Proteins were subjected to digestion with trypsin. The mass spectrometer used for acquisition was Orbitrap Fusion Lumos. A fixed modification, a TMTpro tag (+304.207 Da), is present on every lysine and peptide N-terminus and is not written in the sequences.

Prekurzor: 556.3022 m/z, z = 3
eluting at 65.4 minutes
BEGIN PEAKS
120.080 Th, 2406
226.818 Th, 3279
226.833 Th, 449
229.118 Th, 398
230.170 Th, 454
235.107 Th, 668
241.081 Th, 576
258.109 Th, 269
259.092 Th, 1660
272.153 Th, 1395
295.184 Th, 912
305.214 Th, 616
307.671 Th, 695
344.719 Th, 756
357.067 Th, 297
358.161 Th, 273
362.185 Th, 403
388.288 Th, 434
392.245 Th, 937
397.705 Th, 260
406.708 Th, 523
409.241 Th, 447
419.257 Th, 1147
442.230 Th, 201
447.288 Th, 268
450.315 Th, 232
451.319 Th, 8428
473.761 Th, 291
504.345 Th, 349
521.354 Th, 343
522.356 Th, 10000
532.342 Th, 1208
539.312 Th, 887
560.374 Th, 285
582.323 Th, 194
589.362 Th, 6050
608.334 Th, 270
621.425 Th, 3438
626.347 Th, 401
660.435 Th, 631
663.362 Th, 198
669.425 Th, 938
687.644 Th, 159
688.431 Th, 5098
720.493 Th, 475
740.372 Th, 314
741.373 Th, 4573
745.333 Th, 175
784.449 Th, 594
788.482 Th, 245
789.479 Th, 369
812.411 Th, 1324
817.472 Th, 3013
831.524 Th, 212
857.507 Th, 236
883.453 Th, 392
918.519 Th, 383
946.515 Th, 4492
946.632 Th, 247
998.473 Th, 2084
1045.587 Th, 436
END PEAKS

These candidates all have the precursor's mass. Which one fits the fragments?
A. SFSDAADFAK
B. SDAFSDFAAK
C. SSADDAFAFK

The answer is A. Matched b and y fragment ions: 11 for A, 4 for B and 4 for C.

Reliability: confident
Interpreted peaks:
y1	451.319
y2	522.356
y3	669.425
y4	784.449
b1	392.245
b2	539.312
b3	626.347
b4	741.373
b5	812.411
b6	883.453
b7	998.473
y2-H2O	504.345
b3-H2O	608.334
int(FS)	235.107
int(DAA)	258.109
imm F	120.080
tag ion	305.214
Further peaks fit a co-eluting peptide: NLGVEEVVAK (3+), giving b2 532.342, b3 589.362, y3 621.425, b4 688.431, y4 720.493, b5 817.472, b6 946.515, b7 1045.587